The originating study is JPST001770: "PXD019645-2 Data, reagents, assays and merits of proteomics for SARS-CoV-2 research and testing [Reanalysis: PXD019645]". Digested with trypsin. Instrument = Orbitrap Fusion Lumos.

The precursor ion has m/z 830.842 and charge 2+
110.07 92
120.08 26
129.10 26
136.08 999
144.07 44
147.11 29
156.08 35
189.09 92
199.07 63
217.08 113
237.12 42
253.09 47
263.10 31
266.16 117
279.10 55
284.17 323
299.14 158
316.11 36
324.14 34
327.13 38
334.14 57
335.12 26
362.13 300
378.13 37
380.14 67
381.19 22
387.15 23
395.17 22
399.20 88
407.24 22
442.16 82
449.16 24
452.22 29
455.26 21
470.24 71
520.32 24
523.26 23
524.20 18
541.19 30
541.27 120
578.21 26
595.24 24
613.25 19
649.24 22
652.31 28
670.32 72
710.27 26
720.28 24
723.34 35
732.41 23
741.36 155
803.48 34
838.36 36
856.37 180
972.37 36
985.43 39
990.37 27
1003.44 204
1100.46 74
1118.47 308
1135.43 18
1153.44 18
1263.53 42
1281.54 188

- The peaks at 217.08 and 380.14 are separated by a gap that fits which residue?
  The distance between the peaks is 163.06, which fits the residue mass of tyrosine (Y), 163.06.

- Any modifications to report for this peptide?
  Nope.

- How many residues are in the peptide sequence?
  A total of 14 residues.

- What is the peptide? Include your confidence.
  DTYYDFDAEAADHK
How sure: 99%

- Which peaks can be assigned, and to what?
  110.07 is imm(H) | 120.08 is imm(F) | 129.10 is y1-H2O | 136.08 is imm(Y) | 147.11 is y1 | 189.09 is a2 | 199.07 is b2-H2O | 217.08 is b2 | 253.09 is internal DH | 263.10 is internal DF | 266.16 is y2-H2O | 279.10 is internal YD | 284.17 is y2 | 299.14 is internal YY-CO | 316.11 is internal DAE | 327.13 is internal YY | 334.14 is internal FDA | 362.13 is b3-H2O | 378.13 is internal DFD | 380.14 is b3 | 387.15 is internal DAEA | 395.17 is internal AADH | 399.20 is y3 | 442.16 is internal YYD | 449.16 is internal DFDA | 452.22 is y4-H2O | 470.24 is y4 | 523.26 is y5-H2O | 541.19 is internal YDFD | 541.27 is y5 | 652.31 is y6-H2O | 670.32 is y6 | 723.34 is y7-H2O | 741.36 is y7 | 838.36 is y8-H2O | 856.37 is y8 | 985.43 is y9-H2O | 1003.44 is y9 | 1100.46 is y10-H2O | 1118.47 is y10 | 1263.53 is y11-H2O | 1281.54 is y11

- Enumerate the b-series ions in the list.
  b2 and b3.

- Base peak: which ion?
  The peak at m/z 136.08 is imm(Y): the immonium ion of tyrosine.

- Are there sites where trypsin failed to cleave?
  No missed sites.